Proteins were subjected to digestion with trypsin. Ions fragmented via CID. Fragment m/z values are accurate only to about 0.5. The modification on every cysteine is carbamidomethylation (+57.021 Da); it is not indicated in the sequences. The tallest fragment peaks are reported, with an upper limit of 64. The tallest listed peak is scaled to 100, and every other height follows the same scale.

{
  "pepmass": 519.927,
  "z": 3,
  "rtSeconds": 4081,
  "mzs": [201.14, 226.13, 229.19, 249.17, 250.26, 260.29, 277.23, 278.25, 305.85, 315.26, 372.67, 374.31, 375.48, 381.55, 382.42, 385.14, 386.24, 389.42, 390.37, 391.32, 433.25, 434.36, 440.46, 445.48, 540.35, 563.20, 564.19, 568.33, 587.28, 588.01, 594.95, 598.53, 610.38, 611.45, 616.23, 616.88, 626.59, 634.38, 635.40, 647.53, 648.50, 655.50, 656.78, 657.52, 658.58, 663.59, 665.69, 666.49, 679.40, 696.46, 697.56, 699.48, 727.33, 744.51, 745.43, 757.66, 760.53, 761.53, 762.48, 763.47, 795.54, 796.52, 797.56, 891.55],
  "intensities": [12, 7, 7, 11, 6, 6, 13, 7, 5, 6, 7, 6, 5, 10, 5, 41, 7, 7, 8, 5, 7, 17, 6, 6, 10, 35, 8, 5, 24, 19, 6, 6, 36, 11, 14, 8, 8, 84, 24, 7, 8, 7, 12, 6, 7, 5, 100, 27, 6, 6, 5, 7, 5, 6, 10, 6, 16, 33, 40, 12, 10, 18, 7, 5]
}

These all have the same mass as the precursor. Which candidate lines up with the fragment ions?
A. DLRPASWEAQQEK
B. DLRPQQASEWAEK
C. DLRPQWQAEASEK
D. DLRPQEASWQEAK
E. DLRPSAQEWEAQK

Answer: C

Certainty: near certain, 99%
Peak identities: a2 = 201.14, b2 = 229.19, b3 = 385.14, b3 iso1 = 386.24, y4 = 434.36, y5 or b9++ = 563.20, y10++ = 587.28, b10++ = 598.53, b5 = 610.38, b5 iso1 = 611.45, y6 = 634.38, y6 iso1 = 635.40, y11++ = 665.69, y7-NH3 = 745.43, y7 = 762.48, y7 iso1 = 763.47, b6 = 796.52, b6 iso1 = 797.56